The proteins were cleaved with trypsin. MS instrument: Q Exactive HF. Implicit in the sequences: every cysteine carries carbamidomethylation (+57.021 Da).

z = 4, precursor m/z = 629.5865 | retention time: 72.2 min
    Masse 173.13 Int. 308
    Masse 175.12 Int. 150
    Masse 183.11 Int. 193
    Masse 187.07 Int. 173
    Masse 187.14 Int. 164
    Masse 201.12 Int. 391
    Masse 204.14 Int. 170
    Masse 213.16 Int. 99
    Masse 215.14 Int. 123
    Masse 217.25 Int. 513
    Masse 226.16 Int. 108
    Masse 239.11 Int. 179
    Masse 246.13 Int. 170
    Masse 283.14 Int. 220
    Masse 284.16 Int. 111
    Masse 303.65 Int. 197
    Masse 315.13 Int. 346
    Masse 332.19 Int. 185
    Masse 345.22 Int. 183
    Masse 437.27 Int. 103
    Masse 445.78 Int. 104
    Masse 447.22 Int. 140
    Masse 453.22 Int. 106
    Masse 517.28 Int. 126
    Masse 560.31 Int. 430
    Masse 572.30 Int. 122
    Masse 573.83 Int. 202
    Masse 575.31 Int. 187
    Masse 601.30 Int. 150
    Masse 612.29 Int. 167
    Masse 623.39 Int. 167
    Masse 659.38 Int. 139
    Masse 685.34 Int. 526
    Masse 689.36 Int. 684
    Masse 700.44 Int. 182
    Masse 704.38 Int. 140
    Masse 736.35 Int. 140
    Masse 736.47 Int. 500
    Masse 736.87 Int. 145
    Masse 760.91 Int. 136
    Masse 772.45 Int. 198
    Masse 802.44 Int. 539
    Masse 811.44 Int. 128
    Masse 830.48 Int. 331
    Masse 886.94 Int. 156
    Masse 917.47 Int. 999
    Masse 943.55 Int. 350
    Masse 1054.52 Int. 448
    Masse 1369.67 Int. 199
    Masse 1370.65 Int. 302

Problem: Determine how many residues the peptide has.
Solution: 22 residues.

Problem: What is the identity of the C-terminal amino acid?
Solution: Arginine, symbol R.

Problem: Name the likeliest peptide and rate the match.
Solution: KPNALVLHCLPAFHDLNTEIGR
Posterior probability: 0.99

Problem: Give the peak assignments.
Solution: 175.12 y1 | 213.16 internal LV | 226.16 b2 | 283.14 internal PNA | 345.22 y3 | 437.27 b8 2+ | 453.22 internal PAFH | 517.28 b9 2+ | 573.83 b10 2+ | 575.31 y5 | 601.30 y10 2+ | 623.39 b6 | 685.34 y12 2+ | 689.36 y6 | 736.47 b7 | 802.44 y7 | 917.47 y8 | 1054.52 y9 | 1369.67 y12